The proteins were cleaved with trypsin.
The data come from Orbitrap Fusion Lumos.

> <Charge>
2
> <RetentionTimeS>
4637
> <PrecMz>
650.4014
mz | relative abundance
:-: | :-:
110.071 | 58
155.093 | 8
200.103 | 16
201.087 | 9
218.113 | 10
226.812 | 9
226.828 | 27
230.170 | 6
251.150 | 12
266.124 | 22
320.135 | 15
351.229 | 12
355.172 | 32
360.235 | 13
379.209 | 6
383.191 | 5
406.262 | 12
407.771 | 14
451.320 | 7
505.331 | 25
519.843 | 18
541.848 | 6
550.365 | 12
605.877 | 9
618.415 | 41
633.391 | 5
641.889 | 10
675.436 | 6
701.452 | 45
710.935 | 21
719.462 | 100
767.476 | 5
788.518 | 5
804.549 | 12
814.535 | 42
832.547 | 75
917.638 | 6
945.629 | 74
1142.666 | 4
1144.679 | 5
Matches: {"[+304.2071]-TVLTILHQA": "high"}
Chemical formula: C53[13C]7H103N13[15N]2O16
Precursor mass error: -0.0 ppm
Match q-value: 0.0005
Order not fixed by the main ion series: none
Assignments: 218.113 y2; 355.172 y3; 406.262 b1; 505.331 b2; 618.415 b3; 719.462 b4; 832.547 b5; 945.629 b6; 541.848 b7(2+); 605.877 b8(2+); 200.103 y2-H2O; 201.087 y2-NH3; 701.452 b4-H2O; 814.535 b5-H2O; 804.549 a5; 917.638 a6; 641.889 precursor-NH3(2+); 251.150 int LH; 266.124 int HQ; 379.209 int LHQ; 110.071 Imm-H